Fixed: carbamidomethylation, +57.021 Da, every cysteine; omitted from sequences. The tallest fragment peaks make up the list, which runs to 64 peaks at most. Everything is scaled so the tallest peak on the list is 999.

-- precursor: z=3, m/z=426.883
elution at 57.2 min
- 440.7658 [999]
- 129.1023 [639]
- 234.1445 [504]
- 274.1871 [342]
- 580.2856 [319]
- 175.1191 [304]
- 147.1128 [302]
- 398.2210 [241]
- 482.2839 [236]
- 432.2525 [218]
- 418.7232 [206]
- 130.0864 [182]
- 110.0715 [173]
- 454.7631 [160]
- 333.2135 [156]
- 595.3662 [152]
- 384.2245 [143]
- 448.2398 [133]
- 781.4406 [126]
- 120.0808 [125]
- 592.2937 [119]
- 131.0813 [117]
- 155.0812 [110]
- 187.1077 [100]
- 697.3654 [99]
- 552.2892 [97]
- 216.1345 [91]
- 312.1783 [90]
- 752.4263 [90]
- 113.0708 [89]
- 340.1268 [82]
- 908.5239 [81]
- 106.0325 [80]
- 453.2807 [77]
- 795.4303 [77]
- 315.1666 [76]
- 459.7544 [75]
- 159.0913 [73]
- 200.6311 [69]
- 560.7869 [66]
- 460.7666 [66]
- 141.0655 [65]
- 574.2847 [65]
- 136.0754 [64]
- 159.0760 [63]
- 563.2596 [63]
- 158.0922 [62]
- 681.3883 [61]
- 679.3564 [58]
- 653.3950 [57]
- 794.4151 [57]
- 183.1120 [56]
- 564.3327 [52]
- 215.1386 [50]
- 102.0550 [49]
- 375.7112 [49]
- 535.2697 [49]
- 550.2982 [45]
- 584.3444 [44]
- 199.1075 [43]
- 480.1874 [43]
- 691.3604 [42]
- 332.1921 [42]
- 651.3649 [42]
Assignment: GTSDHWIGLHR
Certainty: firm, 99%
Mods: none
Chemical formula: C56H83N19O16
Calculated mass: 1277.6265 Da
Matched intensity: 19%
Bond coverage: 7 of 10
Measured neutral mass: 1277.627 Da
Order not fixed by the main ion series: G1-T2, S3-D4, G8-L9
Marked peaks:
- 440.7658 [999] unknown
- 129.1023 [639] unknown
- 234.1445 [504] unknown
- 274.1871 [342] unknown
- 580.2856 [319] unknown
- 175.1191 [304] y1
- 147.1128 [302] unknown
- 398.2210 [241] unknown
- 482.2839 [236] y4
- 432.2525 [218] unknown
- 418.7232 [206] unknown
- 130.0864 [182] unknown
- 110.0715 [173] immonium H
- 454.7631 [160] unknown
- 333.2135 [156] unknown
- 595.3662 [152] y5
- 384.2245 [143] unknown
- 448.2398 [133] unknown
- 781.4406 [126] y6
- 120.0808 [125] unknown
- 592.2937 [119] unknown
- 131.0813 [117] a2
- 155.0812 [110] unknown
- 187.1077 [100] unknown
- 697.3654 [99] unknown
- 552.2892 [97] unknown
- 216.1345 [91] unknown
- 312.1783 [90] y2
- 752.4263 [90] unknown
- 113.0708 [89] unknown
- 340.1268 [82] unknown
- 908.5239 [81] unknown
- 106.0325 [80] unknown
- 453.2807 [77] unknown
- 795.4303 [77] unknown
- 315.1666 [76] unknown
- 459.7544 [75] y7^2
- 159.0913 [73] immonium W
- 200.6311 [69] unknown
- 560.7869 [66] y9^2
- 460.7666 [66] unknown
- 141.0655 [65] b2-18
- 574.2847 [65] unknown
- 136.0754 [64] unknown
- 159.0760 [63] b2
- 563.2596 [63] unknown
- 158.0922 [62] y1-17
- 681.3883 [61] unknown
- 679.3564 [58] unknown
- 653.3950 [57] unknown
- 794.4151 [57] unknown
- 183.1120 [56] unknown
- 564.3327 [52] unknown
- 215.1386 [50] unknown
- 102.0550 [49] unknown
- 375.7112 [49] unknown
- 535.2697 [49] unknown
- 550.2982 [45] unknown
- 584.3444 [44] unknown
- 199.1075 [43] unknown
- 480.1874 [43] b5-18
- 691.3604 [42] unknown
- 332.1921 [42] unknown
- 651.3649 [42] unknown

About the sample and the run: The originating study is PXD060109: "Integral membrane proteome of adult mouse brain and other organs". organism=Mus musculus. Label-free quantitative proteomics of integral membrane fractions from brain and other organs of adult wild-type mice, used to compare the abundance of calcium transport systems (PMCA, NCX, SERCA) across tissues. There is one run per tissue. Conditions of this sample: genotype: wild type; material: intestine; extract: integral membrane fraction (carbonate-extracted); time: adult. Peptides were produced with trypsin as the protease.